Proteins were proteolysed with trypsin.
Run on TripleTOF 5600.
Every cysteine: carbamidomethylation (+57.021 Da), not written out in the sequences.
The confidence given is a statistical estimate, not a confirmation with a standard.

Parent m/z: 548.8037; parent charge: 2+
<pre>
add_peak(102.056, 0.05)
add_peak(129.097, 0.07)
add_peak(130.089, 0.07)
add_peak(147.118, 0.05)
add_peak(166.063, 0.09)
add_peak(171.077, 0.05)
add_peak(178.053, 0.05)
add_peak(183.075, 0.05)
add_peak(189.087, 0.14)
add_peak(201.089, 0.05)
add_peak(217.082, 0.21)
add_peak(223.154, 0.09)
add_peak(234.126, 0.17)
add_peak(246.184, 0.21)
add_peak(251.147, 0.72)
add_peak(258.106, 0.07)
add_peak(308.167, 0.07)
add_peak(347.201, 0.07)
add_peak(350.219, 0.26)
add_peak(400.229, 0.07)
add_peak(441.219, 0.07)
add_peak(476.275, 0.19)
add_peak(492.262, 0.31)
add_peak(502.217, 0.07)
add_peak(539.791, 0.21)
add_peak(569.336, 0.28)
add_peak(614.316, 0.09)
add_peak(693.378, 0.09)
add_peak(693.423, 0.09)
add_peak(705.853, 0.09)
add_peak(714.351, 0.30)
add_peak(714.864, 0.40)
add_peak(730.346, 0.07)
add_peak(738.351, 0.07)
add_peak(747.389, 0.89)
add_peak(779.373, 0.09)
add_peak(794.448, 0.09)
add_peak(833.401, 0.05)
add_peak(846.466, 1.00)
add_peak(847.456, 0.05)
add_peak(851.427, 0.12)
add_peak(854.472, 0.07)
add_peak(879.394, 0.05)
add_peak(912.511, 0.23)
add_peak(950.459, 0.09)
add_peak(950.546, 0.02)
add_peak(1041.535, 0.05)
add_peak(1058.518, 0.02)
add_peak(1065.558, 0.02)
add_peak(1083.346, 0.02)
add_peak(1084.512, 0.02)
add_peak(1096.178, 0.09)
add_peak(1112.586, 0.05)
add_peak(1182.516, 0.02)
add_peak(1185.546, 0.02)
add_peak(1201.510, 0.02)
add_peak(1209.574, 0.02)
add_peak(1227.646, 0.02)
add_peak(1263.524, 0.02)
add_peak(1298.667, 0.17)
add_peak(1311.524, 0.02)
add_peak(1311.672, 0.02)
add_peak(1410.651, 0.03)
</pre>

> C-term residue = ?
Lysine, K.

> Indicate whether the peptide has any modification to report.
No, none to report.

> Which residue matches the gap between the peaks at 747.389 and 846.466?
The gap is 99.077, which matches valine (V), residue mass 99.068.

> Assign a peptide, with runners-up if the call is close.
LHVAAETEVK
Estimated confidence: 99%

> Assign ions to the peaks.
y_2 246.184, y_4 476.275, y_7 747.389, y_8 846.466, y_9++ 492.262, b_2 251.147, b_3 350.219, b_8 851.427, b_8-H2O 833.401, a_2 223.154, precursor-H2O++ 539.791, internal-AE-H2O 183.075, internal-AE 201.089, immonium E 102.056

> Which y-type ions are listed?
y2, y4, y7, y8 and y9.

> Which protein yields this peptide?
AAA+ ATPase domain-containing protein (A0A8D1PY09), residues 3896 to 3905 (other genes whose proteins hold it: 23).